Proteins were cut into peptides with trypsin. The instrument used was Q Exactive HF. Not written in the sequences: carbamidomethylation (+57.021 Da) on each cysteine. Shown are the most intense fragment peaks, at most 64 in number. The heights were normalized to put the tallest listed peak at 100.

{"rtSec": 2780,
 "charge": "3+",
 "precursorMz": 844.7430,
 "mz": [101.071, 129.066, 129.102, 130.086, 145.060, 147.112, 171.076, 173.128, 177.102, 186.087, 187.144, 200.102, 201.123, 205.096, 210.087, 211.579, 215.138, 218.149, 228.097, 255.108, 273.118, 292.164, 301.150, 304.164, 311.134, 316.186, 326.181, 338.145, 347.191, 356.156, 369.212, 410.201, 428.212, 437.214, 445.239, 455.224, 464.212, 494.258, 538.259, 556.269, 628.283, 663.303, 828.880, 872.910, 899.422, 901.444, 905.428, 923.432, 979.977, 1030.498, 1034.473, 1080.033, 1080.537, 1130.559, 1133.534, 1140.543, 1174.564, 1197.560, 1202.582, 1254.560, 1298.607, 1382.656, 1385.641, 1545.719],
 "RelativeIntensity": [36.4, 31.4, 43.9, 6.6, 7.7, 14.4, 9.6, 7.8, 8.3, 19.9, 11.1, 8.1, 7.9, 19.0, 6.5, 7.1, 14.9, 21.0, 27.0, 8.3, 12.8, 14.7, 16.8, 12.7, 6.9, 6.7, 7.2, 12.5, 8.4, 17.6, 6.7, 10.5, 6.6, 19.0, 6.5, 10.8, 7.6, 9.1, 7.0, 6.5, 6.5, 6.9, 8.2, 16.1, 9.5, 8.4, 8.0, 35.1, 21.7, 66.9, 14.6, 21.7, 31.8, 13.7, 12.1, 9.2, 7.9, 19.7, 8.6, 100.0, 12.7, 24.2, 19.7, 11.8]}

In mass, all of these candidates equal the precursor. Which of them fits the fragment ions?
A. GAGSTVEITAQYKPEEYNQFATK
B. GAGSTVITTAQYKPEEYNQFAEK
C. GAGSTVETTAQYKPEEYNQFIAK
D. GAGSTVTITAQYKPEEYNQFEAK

GAGSTVTITAQYKPEEYNQFEAK, option D. Matched fragment ions of the b and y series: 8 for A, 16 for B, 9 for C and 18 for D.

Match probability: 99%
Labelled peaks: 147.11 y1+ | 218.15 y2+ | 347.19 y3+ | 494.26 y4+ | 899.42 y7+ | 1254.56 y10+ | 1382.66 y11+ | 1545.72 y12+ | 872.91 y14++ | 923.43 y15++ | 979.98 y16++ | 1030.50 y17++ | 1080.03 y18++ | 1130.56 y19++ | 1202.58 y21++ | 129.07 b2+ | 186.09 b3+ | 273.12 b4+ | 129.10 y1-H2O+ | 130.09 y1-NH3+ | 201.12 y2-NH3+ | 828.88 y13-NH3++ | 255.11 b4-H2O+ | 356.16 b5-H2O+ | 455.22 b6-H2O+ | 556.27 b7-H2O+ | 1133.53 b12-NH3+ | 101.07 a2+ | 145.06 internal GS | 187.14 internal TI-CO | 200.10 internal AQ | 215.14 internal TI | 292.16 internal YK | 301.15 internal TAQ | 316.19 internal TIT | 464.21 internal TAQY | 1080.54 y18++ iso1